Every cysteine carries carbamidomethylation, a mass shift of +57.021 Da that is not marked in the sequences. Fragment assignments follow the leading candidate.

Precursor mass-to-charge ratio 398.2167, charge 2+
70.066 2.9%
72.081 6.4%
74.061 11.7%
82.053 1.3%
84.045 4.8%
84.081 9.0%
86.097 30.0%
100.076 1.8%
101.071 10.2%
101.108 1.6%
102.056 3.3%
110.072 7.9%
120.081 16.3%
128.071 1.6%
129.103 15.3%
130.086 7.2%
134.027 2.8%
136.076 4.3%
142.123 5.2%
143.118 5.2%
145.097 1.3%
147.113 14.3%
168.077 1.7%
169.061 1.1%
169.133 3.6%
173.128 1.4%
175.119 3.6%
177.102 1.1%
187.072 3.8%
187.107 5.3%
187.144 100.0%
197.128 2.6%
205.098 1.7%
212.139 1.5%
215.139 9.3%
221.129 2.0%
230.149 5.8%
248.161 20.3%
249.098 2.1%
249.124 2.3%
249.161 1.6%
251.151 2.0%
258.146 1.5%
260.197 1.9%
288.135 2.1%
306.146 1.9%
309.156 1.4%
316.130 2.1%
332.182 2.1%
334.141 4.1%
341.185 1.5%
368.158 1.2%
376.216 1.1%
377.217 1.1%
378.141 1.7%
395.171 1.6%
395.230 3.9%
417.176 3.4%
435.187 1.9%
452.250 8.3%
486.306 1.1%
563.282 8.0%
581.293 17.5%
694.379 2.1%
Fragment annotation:
147.113: y1 +K
248.161: y2 +T
395.230: y3 +F
452.250: y4 +G
581.293: y5 +E
694.379: y6 +I
215.139: b2 +TI
129.103: y1-H2O
130.086: y1-NH3
230.149: y2-H2O
377.217: y3-H2O
563.282: y5-H2O
197.128: b2-H2O
74.061: a1
187.144: a2
169.061: int EG-H2O
177.102: int GF-CO
187.072: int EG
205.098: int GF
221.129: int FT-CO
249.124: int FT
288.135: int GFT-H2O
306.146: int GFT
316.130: int EGF-H2O
334.141: int EGF
435.187: int EGFT
84.045: imm. E-H2O
84.081: imm. K-NH3
86.097: imm. L/I
101.108: imm. K
102.056: imm. E
120.081: imm. F
Putative IDs:
  TIEGFTK 99%
PTMs: none
Elemental formula: C36H58N8O12
Mass error: +1.8 ppm
Explained intensity: 77%
Measured neutral mass: 794.419 Da
Stretches of unproven order: none

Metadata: The study covers Caenorhabditis elegans and Homo sapiens. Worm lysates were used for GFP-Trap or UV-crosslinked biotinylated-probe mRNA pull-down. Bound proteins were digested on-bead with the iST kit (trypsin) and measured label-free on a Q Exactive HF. Digested with trypsin. The instrument in this experiment was Q Exactive HF; ions were fragmented by HCD.